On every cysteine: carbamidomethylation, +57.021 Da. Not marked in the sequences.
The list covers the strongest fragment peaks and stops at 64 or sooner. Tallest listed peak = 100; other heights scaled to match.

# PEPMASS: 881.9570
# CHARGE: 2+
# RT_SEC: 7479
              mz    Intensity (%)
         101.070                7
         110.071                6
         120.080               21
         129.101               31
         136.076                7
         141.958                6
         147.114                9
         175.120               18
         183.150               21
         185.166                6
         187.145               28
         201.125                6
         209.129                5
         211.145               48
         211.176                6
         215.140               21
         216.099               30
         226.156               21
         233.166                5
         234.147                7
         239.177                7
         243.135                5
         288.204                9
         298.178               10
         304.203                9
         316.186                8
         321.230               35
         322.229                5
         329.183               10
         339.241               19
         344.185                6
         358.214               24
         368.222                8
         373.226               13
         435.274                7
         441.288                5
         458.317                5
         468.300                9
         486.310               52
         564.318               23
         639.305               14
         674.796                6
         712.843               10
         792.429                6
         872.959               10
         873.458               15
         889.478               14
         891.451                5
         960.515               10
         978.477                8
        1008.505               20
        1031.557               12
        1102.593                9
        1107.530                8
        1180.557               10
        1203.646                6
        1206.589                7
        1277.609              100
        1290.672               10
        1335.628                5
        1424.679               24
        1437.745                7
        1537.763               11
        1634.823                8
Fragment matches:
y1: 175.120
y3: 435.274
y4: 564.318
y6: 792.429
y8: 1008.505
y10: 1180.557
y11: 1277.609
y11 2+: 639.305
y12: 1424.679
y12 2+: 712.843
y13: 1537.763
y14: 1634.823
b2: 226.156
b3: 339.241
b4: 486.310
b2-NH3: 209.129
b3-H2O: 321.230
b4-H2O: 468.300
a4: 458.317
precursor-H2O 2+: 872.959
internal PL-CO: 183.150
internal PL: 211.145
internal EI-CO: 215.140
internal EI: 243.135
internal PLF: 358.214
imm. F: 120.080
precursor-H2O 2+ M+1: 873.458
Sequence: KPLFPGDSEIDEIFR (prob. 0.99)
PTMs: none | Chemical formula: C81H123N19O25 | Theoretical neutral mass: 1761.8938 Da | Precursor mass error: +3.2 ppm | Matched intensity: 62% | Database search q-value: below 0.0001 | Order taken from the database: G6-D7, S8-E9, I10-D11, I13-F14

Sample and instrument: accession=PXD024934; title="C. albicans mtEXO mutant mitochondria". Species of origin: Candida albicans. Sample conditions: material: isolated mitochondria; extract: FASP trypsin digest. enzyme=trypsin. Precursors were fragmented using HCD; instrument: LTQ Orbitrap Elite.